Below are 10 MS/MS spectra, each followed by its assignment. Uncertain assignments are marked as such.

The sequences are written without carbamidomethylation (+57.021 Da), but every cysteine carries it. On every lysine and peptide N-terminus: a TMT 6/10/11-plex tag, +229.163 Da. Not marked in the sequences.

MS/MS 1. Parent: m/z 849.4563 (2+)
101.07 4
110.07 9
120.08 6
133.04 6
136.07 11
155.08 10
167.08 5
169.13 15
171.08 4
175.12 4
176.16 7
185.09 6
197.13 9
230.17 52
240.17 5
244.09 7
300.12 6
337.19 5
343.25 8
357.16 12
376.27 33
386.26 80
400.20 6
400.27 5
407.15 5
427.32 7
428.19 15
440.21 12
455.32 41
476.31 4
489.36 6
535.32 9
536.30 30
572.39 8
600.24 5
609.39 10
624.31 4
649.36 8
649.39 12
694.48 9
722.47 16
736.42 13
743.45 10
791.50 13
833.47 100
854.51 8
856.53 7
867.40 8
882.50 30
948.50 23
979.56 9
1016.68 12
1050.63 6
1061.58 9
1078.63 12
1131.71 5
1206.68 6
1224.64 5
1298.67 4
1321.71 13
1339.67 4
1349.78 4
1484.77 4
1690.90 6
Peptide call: unassigned

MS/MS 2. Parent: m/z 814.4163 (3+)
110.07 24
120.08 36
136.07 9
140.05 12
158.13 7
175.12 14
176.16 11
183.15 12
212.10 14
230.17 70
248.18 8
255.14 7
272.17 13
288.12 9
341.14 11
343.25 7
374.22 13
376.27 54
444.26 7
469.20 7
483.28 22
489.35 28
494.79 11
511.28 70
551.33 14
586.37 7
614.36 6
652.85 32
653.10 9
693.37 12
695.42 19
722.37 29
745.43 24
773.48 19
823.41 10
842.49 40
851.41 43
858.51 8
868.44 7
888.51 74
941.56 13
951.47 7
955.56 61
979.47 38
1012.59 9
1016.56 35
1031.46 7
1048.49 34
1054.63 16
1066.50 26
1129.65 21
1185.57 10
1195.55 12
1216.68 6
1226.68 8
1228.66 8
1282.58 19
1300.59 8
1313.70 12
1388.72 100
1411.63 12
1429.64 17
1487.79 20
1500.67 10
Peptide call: no confident match

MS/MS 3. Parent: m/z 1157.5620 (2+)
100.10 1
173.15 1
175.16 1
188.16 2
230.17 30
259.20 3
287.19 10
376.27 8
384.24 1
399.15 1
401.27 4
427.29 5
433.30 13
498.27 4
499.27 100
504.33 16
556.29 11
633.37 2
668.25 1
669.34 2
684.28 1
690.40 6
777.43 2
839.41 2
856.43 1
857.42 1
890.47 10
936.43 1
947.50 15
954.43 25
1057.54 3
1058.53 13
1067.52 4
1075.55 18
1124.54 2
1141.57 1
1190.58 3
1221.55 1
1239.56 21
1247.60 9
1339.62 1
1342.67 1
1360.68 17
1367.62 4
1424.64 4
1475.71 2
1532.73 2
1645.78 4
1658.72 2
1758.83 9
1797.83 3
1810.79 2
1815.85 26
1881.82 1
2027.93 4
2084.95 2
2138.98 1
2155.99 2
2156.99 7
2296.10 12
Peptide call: none found

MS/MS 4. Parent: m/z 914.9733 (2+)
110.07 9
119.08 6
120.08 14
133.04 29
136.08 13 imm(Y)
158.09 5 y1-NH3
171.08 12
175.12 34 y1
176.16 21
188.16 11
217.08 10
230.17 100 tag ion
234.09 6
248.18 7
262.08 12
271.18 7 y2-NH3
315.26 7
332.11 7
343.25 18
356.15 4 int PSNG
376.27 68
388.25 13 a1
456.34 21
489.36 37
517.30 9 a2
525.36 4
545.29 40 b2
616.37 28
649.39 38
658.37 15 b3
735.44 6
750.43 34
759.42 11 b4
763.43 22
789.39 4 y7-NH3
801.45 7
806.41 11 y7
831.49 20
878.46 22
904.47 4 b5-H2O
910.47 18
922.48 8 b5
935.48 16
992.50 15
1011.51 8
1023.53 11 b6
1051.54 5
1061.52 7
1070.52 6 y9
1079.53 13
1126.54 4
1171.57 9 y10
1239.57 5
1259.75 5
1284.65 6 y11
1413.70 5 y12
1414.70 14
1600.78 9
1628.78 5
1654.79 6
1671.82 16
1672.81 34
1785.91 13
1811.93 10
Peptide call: WEITYTPSNGYLR (95%)
Bond coverage: 7 of 12

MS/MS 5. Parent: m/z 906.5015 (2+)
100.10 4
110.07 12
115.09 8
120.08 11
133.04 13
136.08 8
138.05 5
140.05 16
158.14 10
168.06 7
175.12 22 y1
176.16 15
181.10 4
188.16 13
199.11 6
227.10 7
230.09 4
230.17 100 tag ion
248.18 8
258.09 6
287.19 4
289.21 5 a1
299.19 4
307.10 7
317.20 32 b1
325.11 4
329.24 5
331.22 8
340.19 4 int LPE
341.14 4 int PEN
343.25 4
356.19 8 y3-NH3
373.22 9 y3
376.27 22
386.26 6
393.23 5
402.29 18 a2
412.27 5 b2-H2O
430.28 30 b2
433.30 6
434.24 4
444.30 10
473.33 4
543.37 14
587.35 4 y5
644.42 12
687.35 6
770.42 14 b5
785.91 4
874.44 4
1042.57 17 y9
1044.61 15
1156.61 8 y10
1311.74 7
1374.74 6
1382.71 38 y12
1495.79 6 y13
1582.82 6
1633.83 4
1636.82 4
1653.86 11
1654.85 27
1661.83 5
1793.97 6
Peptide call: SLPENPMNITLPTR (90%)
Bond coverage: 7 of 13

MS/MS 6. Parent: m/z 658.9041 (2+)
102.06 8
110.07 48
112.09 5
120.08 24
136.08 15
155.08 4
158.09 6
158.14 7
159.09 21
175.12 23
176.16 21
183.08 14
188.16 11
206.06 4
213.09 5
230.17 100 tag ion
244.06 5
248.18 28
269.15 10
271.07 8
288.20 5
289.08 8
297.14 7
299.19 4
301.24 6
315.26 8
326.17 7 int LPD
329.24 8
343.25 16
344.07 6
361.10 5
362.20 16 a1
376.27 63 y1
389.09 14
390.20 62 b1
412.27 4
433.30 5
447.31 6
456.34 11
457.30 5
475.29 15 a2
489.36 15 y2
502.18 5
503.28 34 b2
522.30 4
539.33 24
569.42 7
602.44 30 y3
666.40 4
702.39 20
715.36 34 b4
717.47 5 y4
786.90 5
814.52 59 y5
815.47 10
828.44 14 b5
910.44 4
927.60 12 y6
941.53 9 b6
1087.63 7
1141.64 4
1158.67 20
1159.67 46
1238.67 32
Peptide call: CLPDIIK (90%)
Bond coverage: 6 of 6

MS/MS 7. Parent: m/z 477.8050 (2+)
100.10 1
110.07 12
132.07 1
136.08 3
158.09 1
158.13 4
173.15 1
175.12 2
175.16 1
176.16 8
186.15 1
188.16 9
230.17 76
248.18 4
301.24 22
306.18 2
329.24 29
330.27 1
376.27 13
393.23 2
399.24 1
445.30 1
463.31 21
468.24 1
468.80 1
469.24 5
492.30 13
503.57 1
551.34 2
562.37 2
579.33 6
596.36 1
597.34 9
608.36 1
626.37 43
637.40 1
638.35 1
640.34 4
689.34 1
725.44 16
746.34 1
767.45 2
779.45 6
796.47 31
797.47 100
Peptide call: unassigned

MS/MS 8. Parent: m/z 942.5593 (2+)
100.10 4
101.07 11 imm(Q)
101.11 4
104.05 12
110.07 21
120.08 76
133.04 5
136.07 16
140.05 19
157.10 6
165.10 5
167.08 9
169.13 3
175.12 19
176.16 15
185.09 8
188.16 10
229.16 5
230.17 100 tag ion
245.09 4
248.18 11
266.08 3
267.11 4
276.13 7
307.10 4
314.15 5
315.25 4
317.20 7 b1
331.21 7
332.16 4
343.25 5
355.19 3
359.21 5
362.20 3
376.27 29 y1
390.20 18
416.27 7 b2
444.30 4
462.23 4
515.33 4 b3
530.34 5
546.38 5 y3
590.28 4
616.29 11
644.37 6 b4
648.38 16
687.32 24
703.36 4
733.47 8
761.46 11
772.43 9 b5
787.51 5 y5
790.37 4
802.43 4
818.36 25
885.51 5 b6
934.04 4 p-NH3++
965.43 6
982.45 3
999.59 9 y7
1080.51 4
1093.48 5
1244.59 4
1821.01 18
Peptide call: SVVEQLPDLQGLK (90%)
Bond coverage: 9 of 12

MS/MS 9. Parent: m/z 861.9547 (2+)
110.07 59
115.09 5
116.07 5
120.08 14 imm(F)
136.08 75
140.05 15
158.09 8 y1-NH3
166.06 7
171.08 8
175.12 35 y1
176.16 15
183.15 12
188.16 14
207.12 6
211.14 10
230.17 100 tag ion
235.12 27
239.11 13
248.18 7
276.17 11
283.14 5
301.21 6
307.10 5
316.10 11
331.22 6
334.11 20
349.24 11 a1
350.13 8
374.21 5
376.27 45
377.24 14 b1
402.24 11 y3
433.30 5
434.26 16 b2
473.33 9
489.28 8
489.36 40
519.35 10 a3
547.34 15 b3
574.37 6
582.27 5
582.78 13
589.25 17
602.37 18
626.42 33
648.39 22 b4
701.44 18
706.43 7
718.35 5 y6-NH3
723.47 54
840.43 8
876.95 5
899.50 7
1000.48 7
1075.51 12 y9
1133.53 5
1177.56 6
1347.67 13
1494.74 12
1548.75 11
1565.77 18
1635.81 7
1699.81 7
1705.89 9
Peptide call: FGLTPDQFGENLR (80%)

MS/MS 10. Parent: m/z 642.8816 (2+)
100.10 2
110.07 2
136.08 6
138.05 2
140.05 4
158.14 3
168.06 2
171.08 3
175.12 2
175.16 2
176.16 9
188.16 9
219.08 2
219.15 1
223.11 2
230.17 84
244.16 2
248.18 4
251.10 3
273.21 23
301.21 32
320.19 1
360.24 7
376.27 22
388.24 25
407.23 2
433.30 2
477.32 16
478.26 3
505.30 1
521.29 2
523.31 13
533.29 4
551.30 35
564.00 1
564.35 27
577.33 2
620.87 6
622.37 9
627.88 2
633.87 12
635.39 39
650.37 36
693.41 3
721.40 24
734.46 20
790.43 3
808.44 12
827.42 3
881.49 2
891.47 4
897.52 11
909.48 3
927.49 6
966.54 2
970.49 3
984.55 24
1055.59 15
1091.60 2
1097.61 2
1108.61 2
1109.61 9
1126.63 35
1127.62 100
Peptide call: none found

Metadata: The sample material stems from Nematostella vectensis. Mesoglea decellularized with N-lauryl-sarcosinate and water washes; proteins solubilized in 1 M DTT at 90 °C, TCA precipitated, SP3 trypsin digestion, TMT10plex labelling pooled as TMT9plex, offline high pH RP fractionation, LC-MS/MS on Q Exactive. Proteolysis: trypsin. MS instrument: Q Exactive.